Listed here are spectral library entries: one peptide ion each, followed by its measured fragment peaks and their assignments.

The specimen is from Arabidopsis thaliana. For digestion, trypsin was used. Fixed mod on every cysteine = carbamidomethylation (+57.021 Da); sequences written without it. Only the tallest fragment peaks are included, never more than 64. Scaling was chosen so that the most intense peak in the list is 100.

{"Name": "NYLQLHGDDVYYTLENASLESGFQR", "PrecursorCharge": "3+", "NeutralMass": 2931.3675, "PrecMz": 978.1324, "mz_array": [155.081,159.076,159.091,167.092,169.132,173.128,175.118,187.089,187.144,193.096,201.123,215.139,216.098,226.118,247.107,254.150,265.119,299.138,303.176,311.173,315.130,410.171,446.238,507.264,564.273,594.298,632.299,645.803,723.340,782.859,825.398,836.425,839.904,893.417,923.455,925.448,934.458,994.492,1005.467,1022.481,1042.456,1055.494,1056.473,1091.527,1105.526,1108.530,1119.520,1127.545,1144.558,1155.541,1219.560,1220.555,1237.575,1290.619,1318.605,1350.658,1451.700,1453.666,1481.660,1554.694,1564.714,1565.698,1582.726,1695.787], "intensity_array": [11,11,19,22,12,14,54,21,18,12,12,18,12,10,13,13,11,15,12,11,11,13,10,27,12,62,11,14,60,18,11,43,11,13,100,15,13,46,32,11,11,11,70,14,11,62,14,11,11,64,12,26,57,24,76,23,18,30,28,15,21,18,19,13], "assignment": ["","int. AS","","","","int. SL-CO","y(1)","","int. TL-CO","","int. SL","int. TL","","","int. YT-H2O","","int. YT","","y(2)","","int. ENA","","","y(4)","","y(5)","","","y(6)","b(13)-H2O^2","","y(7)","","","y(8)","","","y(9)","b(17)^2","","","","b(9)","","b(19)^2","y(10)","","a(10)","","b(10)","y(11)-H2O","y(11)-NH3","y(11)","","b(11)","y(12)","y(13)","a(12)","b(12)","","b(13)-H2O","b(13)-NH3","b(13)","b(14)"]}
Reliability: 0.99

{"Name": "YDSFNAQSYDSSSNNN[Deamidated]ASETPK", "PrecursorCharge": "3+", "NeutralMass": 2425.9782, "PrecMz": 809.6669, "mz_array": [147.077,147.112,175.119,185.055,196.893,204.087,212.101,214.153,223.106,226.117,233.094,244.165,251.103,279.098,345.213,348.118,366.130,420.182,464.183,474.255,495.184,501.406,510.182,535.208,561.287,610.219,632.323,747.347,749.372,757.852,792.414,826.351,861.397,898.441,909.426,975.437,1060.562,1062.472,1149.485,1236.549,1237.518,1351.558], "intensity_array": [17,22,23,12,12,14,14,15,21,16,15,100,39,62,47,23,50,16,15,16,19,13,24,24,71,25,76,61,22,19,16,28,50,21,20,52,29,46,26,21,18,21], "assignment": ["","y(1)","","","","","","","","","","y(2)","a(2)","b(2)","y(3)","b(3)-H2O","b(3)","","","y(4)","b(4)-H2O","","","","y(5)","b(5)-NH3","y(6)","y(7)","","","","","y(8)","","","y(9)","","y(10)","y(11)","y(12)","","y(13)"]}
Reliability: 0.95

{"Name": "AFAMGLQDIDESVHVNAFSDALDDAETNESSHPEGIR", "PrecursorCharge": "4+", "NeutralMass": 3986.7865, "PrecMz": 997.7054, "mz_array": [175.118,191.117,219.112,239.113,242.149,244.092,260.105,290.149,299.170,345.224,347.173,353.156,357.175,393.186,414.199,447.154,466.240,475.149,571.319,595.283,613.791,708.377,713.827,714.335,771.346,795.409,796.395,882.442,921.421,966.468,980.485,982.987,988.983,992.509,993.493,1011.483,1015.112,1052.482,1090.491,1125.529,1127.513,1127.833,1131.507,1184.544,1188.524,1189.873,1226.576,1237.562,1306.079,1307.619,1355.617,1399.696,1400.700,1426.652,1521.677,1522.802,1528.740,1529.746,1541.679,1641.819,1642.812,1656.703,1755.864,1756.865], "intensity_array": [24,52,90,62,9,11,14,84,10,15,11,32,12,9,11,9,22,12,97,54,15,18,11,12,19,21,11,34,12,9,14,9,21,12,10,19,9,10,13,25,15,20,9,10,15,9,33,9,12,9,21,85,100,14,11,15,16,26,10,10,13,16,16,22], "assignment": ["y(1)","a(2)","b(2)","","int. LQ","int. QD","int. AMG","b(3)","int. GLQ","y(3)","","","int. LQD","","int. GLQD","","","","y(5)","","y(11)^2","y(6)","y(13)^2","y(13)^2 iso1","y(14)^2","y(7)","","y(8)","","","","","","","","y(9)","","","y(30)^3","y(10)","","","","","","y(33)^3","y(11)","y(23)^2","y(24)^2","","y(12)","","","y(13)","","","","","y(14)","","","y(15)","",""]}
Reliability: 0.99